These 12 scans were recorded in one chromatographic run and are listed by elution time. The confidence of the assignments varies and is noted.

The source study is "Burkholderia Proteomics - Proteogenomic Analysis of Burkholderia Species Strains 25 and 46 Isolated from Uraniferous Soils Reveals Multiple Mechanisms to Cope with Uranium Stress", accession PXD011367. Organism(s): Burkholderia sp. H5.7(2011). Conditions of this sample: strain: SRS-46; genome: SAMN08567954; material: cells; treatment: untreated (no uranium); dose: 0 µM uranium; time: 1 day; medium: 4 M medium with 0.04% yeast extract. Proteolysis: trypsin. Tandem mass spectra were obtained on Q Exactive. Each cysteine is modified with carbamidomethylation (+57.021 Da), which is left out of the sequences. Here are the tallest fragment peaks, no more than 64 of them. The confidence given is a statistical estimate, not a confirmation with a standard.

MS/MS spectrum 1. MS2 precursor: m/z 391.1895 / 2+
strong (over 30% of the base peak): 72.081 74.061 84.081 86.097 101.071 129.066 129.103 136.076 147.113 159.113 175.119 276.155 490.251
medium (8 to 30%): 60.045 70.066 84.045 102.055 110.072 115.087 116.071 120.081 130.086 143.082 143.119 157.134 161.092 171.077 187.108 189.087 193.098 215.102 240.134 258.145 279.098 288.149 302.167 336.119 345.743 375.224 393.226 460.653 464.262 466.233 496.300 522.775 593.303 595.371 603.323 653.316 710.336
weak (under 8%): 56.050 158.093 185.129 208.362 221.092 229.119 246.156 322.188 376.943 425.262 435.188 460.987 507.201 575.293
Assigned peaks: [(147.113, "y(1)"), (276.155, "y(2)"), (375.224, "y(3)"), (490.251, "y(4)"), (653.316, "y(5)"), (710.336, "y(6)"), (129.066, "b(2)"), (129.103, "y(1)-H2O"), (130.086, "y(1)-NH3"), (258.145, "y(2)-H2O"), (101.071, "a(2)"), (336.119, "internal-GYD"), (435.188, "internal-GYDV"), (72.081, "imm V"), (84.045, "imm E-H2O"), (84.081, "imm K-NH3"), (102.055, "imm E"), (136.076, "imm Y")]
Putative peptide: AGYDVEK
How sure: 0.98

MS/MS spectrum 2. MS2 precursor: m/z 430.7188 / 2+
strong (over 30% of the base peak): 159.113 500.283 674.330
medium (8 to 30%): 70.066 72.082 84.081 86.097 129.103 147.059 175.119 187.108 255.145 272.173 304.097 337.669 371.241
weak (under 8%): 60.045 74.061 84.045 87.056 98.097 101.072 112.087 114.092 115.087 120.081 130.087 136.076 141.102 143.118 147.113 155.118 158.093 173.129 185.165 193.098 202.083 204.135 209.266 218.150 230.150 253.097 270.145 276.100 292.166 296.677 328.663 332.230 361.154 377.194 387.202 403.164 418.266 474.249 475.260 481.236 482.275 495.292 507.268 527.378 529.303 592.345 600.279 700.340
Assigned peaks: no assignments
Putative peptide: no confident match
Part of the spectrum fits: GYRPPEPYKGK (3+), giving y(1) 147.113, y(2) 204.135, y(3) 332.230, b(3) 377.194, b(4) 474.249, y(4) 495.292, y(5) 592.345, b(6) 700.340

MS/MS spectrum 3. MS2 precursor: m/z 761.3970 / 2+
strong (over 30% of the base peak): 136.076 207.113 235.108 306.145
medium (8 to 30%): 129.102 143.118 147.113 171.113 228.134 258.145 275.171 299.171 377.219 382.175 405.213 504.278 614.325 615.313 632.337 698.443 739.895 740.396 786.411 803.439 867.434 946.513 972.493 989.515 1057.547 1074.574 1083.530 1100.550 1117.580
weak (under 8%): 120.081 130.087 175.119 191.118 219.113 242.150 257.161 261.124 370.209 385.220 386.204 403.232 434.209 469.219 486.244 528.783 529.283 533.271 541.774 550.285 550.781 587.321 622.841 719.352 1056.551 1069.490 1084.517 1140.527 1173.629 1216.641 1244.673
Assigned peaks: no assignments
Putative peptide: unassigned

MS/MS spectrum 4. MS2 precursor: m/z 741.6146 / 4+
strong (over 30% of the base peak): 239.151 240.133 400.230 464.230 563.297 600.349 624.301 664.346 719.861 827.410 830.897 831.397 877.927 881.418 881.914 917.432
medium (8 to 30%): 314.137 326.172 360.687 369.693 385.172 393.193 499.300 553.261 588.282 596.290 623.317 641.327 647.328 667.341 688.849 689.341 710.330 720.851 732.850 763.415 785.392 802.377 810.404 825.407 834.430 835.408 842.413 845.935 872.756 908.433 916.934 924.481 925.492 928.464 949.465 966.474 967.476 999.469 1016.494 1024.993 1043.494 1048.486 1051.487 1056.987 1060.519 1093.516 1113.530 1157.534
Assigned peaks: no assignments
Putative peptide: no reliable match

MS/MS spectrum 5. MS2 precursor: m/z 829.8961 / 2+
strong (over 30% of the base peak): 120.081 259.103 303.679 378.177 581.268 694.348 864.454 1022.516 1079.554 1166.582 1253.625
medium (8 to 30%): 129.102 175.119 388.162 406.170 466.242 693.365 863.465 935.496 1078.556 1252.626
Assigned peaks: no assignments
Putative peptide: unassigned

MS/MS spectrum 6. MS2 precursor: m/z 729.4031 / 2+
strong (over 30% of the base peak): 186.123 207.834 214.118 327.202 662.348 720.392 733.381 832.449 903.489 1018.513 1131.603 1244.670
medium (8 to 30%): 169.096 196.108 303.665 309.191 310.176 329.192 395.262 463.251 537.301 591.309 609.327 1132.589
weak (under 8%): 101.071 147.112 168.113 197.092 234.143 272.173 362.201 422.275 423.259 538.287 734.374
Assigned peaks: no assignments
Putative peptide: not identified

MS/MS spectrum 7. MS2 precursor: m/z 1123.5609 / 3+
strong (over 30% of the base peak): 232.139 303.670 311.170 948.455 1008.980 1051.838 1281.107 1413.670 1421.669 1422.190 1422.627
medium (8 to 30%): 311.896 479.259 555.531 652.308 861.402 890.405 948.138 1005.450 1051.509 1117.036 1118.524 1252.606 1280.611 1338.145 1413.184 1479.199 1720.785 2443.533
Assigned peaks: no assignments
Putative peptide: unidentified

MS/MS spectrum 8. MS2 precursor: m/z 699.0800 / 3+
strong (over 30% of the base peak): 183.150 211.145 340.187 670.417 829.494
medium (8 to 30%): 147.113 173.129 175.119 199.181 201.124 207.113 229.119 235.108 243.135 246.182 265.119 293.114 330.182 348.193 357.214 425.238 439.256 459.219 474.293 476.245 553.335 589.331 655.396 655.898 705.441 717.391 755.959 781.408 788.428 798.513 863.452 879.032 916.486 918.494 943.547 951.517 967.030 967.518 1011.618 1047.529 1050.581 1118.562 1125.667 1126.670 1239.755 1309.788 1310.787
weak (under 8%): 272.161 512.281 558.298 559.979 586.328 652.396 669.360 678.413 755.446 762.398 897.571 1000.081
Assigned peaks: no assignments
Putative peptide: none found

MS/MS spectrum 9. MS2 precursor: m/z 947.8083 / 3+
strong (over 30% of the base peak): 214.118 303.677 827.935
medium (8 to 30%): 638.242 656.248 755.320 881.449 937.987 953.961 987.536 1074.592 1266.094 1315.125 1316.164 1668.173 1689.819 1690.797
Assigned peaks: no assignments
Putative peptide: no reliable match

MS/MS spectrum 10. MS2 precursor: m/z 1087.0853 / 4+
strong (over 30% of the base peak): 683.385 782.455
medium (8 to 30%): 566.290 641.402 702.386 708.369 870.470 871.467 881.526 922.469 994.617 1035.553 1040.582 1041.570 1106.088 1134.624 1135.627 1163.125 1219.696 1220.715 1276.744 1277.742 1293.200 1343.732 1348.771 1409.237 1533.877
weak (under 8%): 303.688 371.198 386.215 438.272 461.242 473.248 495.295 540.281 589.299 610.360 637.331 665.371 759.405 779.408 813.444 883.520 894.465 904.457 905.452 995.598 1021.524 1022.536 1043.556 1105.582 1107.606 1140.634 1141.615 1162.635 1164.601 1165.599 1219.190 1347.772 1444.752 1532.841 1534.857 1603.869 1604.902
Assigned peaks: no assignments
Putative peptide: no peptide assigned

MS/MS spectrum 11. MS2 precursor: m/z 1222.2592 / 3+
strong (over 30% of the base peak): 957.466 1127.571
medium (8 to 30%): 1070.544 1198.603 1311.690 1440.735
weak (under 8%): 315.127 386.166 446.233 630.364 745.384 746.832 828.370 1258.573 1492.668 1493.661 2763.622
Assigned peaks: no assignments
Putative peptide: unknown

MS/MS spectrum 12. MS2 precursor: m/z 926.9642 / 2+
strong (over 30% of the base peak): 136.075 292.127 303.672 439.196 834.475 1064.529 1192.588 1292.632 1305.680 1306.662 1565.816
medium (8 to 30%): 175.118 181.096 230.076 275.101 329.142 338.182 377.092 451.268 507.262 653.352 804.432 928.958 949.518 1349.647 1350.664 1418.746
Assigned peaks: no assignments
Putative peptide: unknown